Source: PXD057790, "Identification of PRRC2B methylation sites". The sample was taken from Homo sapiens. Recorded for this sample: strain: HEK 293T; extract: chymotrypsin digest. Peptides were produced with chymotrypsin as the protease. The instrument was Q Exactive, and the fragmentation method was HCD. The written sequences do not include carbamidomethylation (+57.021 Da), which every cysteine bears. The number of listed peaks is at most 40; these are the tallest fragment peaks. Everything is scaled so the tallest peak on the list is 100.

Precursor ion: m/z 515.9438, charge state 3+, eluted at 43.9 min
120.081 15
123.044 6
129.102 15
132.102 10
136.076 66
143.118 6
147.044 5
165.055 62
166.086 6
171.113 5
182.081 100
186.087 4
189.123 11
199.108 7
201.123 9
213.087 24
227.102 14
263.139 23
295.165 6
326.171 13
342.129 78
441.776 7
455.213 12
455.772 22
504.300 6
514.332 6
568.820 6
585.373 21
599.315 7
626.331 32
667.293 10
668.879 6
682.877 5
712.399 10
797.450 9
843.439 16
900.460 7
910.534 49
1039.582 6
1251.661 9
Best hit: KSKGLAPDLPEDLY
Confidence: firm, 99%
PTMs: none
Molecular formula: C70H112N16O23
Calculated monoisotopic mass: 1544.8086 Da
Error: +0.6 ppm
Matched intensity: 69%
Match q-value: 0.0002
Peak assignments:
120.081 15 unassigned
123.044 6 unassigned
129.102 15 unassigned
132.102 10 unassigned
136.076 66 Imm-Y
143.118 6 int. GL-CO
147.044 5 unassigned
165.055 62 unassigned
166.086 6 unassigned
171.113 5 int. GL
182.081 100 y1+
186.087 4 unassigned
189.123 11 unassigned
199.108 7 b2-NH3+
201.123 9 unassigned
213.087 24 int. PD
227.102 14 int. PE
263.139 23 unassigned
295.165 6 y2+
326.171 13 int. PDL
342.129 78 int. PED
441.776 7 unassigned
455.213 12 int. DLPE
455.772 22 b9++
504.300 6 b10++
514.332 6 b5+
568.820 6 b11++
585.373 21 b6+
599.315 7 unassigned
626.331 32 b12++
667.293 10 int. PDLPED
668.879 6 unassigned
682.877 5 b13++
712.399 10 unassigned
797.450 9 b8+
843.439 16 unassigned
900.460 7 unassigned
910.534 49 b9+
1039.582 6 unassigned
1251.661 9 b12+